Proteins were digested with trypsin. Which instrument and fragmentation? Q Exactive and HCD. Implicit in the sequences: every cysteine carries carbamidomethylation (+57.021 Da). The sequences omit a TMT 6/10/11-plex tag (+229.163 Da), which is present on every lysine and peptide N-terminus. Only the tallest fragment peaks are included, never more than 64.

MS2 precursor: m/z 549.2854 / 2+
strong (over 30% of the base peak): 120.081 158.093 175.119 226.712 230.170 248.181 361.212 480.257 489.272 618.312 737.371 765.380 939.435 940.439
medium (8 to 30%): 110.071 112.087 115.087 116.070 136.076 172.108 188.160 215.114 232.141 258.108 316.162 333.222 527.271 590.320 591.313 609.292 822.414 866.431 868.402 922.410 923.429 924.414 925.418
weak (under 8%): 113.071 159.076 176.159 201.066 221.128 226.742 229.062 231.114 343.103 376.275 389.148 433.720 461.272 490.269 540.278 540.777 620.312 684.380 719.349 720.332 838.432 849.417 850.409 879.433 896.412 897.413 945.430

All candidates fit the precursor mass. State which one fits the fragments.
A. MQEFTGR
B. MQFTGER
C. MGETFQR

The answer is A. In terms of matched b and y ions, the counts are 8 for A, 6 for B and 4 for C.

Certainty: 0.90
Interpreted peaks: [(175.12, "y1 +R"), (232.14, "y2 +G"), (480.26, "y4 +FT"), (361.21, "b1 +M"), (489.27, "b2 +Q"), (618.31, "b3 +E"), (765.38, "b4 +F"), (866.43, "b5 +T"), (158.09, "y1-NH3"), (215.11, "y2-NH3"), (316.16, "y3-NH3"), (719.35, "y6-H2O"), (720.33, "y6-NH3"), (461.27, "a2"), (590.32, "a3"), (838.43, "a5"), (540.28, "parent-H2O 2+"), (540.78, "parent-NH3 2+"), (159.08, "TG internal"), (258.11, "QE internal"), (112.09, "immonium R-NH3"), (120.08, "immonium F"), (230.17, "intact tag"), (490.27, "b2 iso1")]